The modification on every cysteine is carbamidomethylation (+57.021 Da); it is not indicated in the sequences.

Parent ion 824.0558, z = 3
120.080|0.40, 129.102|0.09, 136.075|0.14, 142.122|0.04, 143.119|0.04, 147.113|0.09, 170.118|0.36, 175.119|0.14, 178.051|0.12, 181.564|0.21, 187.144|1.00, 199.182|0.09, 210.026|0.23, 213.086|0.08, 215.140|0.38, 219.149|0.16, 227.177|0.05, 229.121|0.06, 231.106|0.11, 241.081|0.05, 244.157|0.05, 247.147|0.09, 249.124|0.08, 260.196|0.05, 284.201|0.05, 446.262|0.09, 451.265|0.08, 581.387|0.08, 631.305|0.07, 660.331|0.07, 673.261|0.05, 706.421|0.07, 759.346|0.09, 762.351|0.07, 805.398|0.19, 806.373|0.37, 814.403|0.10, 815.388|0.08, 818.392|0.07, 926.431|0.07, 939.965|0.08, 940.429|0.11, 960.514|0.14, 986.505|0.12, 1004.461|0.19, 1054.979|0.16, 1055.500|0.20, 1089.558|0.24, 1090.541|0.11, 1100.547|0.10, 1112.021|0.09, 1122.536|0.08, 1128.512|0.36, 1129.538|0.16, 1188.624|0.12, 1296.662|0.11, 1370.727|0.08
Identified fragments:
| m/z | ion |
|---|---|
| 120.080 | immonium F |
| 129.102 | y1-H2O+ |
| 136.075 | immonium Y |
| 147.113 | y1+ |
| 187.144 | a2+ |
| 215.140 | b2+ |
| 249.124 | internal FT |
| 260.196 | y2+ |
| 960.514 | y8+ |
| 1004.461 | y17++ |
| 1054.979 | y18++ |
| 1089.558 | y9+ |
| 1128.512 | y19++ |
| 1188.624 | y10+ |
Peptide call: TIFTEEDTDETVESYEHLALK 0.90
Modified residues: none
Chemical formula: C108H164N24O42
Calculated mass: 2469.1435 Da
Mass error: +0.8 ppm
Matched intensity: 42%
Backbone bonds with an ion: 8 of 20
Species: Homo sapiens
Residues the ladder does not order: T1-I2, E5-T11, S14-A19

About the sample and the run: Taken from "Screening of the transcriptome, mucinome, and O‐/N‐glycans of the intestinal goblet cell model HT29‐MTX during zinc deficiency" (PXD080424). This one is from Homo sapiens. Peptides were produced with trypsin as the protease. The instrument was Orbitrap Eclipse, and the fragmentation method was HCD.